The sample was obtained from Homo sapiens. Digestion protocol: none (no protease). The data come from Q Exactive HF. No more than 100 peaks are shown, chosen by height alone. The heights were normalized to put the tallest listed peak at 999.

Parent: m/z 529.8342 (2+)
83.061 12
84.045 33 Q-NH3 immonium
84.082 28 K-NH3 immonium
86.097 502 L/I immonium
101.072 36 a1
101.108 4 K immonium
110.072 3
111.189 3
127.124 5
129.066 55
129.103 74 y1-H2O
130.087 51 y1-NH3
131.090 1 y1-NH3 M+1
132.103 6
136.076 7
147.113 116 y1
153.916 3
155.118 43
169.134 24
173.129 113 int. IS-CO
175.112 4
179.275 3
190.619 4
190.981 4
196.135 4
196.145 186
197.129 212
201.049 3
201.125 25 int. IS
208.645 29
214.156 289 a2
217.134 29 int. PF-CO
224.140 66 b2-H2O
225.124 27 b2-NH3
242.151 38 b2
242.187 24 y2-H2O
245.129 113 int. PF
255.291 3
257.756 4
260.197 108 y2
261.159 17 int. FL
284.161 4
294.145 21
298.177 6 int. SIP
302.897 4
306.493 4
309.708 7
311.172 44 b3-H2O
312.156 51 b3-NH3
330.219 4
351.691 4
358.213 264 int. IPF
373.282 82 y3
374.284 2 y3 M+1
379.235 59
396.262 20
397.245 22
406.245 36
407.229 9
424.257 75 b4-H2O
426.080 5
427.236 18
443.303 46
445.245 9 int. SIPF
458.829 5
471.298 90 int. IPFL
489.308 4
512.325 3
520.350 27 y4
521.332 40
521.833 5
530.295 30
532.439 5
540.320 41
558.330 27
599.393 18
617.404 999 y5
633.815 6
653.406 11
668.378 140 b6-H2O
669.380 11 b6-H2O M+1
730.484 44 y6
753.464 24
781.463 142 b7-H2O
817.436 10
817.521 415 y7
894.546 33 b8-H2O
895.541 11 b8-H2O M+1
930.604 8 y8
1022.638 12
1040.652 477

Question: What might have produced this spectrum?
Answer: QISIPFLLK
ID confidence: 99%
Lower-ranked matches: n/a

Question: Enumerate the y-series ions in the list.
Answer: y1, y2, y3, y4, y5, y6, y7 and y8.

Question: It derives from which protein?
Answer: Protein Niban 2 (NIBAN2, Q96TA1), residues 498 to 506.

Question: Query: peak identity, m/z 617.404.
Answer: Peak m/z 617.404 -> y5: the last 5 residues (PFLLK), charge 1+.

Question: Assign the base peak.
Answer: The annotation at m/z 617.404 is y5, which stands for the last 5 residues (PFLLK), charge 1+.